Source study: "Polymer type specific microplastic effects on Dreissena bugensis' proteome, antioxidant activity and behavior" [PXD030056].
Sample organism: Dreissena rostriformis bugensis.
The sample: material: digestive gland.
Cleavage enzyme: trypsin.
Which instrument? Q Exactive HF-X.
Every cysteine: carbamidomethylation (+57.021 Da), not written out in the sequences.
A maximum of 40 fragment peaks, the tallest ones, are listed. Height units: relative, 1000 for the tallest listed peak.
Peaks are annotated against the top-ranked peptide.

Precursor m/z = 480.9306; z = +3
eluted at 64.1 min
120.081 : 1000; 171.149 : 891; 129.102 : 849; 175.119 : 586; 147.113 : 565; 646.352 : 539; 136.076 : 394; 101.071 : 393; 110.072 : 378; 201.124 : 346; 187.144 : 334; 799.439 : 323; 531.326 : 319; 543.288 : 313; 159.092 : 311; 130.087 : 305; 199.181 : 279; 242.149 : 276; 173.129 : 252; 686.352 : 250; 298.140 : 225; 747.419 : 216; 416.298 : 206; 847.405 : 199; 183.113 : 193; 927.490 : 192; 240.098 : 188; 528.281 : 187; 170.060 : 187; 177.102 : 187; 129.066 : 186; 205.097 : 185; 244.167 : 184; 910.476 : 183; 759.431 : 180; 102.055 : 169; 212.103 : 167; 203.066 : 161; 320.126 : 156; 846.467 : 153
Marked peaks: {"147.11": "y1 +K", "686.35": "y5", "799.44": "y6 +L", "927.49": "y7 +Q", "129.10": "y1-H2O", "130.09": "y1-NH3", "910.48": "y7-NH3", "171.15": "a2", "101.07": "Imm-Q", "136.08": "Imm-Y"}
Suggested sequence: VVDSLQLTM[+15.9949]YKK, 0.90
Modified residues: oxidation on M9; Formula: C64H109N15O20S; Monoisotopic mass: 1439.7694 Da; Error: +0.4 ppm; Precursor neutral mass: 1439.770 Da; Order taken from the database: V1-L5, T8-K11